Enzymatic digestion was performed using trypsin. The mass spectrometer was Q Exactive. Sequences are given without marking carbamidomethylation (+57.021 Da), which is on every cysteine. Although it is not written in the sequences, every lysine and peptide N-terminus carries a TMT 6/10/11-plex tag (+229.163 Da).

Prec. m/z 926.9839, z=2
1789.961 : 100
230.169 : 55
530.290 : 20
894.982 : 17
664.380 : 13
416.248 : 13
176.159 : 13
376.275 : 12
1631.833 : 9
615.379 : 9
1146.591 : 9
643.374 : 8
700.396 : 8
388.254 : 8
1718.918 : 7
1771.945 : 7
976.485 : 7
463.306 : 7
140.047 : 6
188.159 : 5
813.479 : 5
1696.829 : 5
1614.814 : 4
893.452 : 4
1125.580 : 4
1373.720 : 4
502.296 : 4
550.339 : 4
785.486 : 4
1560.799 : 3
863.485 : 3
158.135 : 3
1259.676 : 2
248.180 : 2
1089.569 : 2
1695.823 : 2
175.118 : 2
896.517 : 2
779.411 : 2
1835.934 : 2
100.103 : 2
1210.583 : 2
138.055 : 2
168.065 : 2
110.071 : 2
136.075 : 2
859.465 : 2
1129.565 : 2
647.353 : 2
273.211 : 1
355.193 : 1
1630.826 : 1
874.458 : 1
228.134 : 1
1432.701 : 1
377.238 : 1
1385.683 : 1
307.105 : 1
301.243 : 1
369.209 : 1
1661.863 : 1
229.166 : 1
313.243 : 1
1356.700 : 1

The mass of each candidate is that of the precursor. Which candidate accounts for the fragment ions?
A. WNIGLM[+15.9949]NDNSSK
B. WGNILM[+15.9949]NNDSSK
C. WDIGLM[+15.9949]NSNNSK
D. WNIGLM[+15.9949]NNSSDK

Option: A; peptide: WNIGLM[+15.9949]NDNSSK. A count of matched b and y ions gives 12 for A, 8 for B, 3 for C and 9 for D.

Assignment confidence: firm
What each peak is: 230.169 tag ion; 376.275 y1; 388.254 a1; 416.248 b1; 463.306 y2; 502.296 a2; 530.290 b2; 550.339 y3; 615.379 a3; 643.374 b3; 647.353 y4-NH3; 664.380 y4; 700.396 b4; 779.411 y5; 785.486 a5; 813.479 b5; 893.452 y6; 894.982 p-CH4SO 2+; 896.517 b6-CH4SO; 976.485 y7-CH4SO; 1089.569 y8-CH4SO; 1125.580 b8-CH4SO; 1146.591 y9-CH4SO; 1210.583 y9; 1259.676 y10-CH4SO; 1373.720 y11-CH4SO